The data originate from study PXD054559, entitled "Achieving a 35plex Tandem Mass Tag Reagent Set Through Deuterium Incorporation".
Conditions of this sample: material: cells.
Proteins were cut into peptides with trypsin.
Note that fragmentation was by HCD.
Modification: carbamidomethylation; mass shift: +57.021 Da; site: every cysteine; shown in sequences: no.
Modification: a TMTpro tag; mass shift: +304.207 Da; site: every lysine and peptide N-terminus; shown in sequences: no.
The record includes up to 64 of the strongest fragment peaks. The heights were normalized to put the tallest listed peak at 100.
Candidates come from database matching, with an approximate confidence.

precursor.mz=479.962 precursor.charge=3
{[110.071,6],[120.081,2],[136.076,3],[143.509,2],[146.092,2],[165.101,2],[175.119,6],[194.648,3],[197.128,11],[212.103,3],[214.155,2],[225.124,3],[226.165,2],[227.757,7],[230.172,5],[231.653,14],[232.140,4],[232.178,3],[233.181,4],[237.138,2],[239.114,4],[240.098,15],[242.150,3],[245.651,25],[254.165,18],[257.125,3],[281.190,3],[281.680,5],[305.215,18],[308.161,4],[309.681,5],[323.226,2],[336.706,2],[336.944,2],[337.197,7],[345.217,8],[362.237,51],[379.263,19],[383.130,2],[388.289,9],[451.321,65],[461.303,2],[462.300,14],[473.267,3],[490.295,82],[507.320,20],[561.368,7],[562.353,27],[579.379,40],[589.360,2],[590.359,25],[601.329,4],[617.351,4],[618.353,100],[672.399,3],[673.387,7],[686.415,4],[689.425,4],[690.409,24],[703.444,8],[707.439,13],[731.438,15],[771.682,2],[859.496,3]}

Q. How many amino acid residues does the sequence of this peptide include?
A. It has 7 residues.

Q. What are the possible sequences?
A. GQQLQQK, probability 0.99

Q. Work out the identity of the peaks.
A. 214.155 -> internal-QL-CO, 226.165 -> y1^2, 242.150 -> internal-QL, 257.125 -> internal-QQ, 281.680 -> y2-NH3^2, 305.215 -> whole tag, 362.237 -> b1, 451.321 -> y1, 462.300 -> a2, 473.267 -> b2-NH3, 490.295 -> b2, 561.368 -> y2-H2O, 562.353 -> y2-NH3, 579.379 -> y2, 590.359 -> a3, 601.329 -> b3-NH3, 618.353 -> b3, 689.425 -> y3-H2O, 690.409 -> y3-NH3, 703.444 -> a4, 707.439 -> y3, 731.438 -> b4, 859.496 -> b5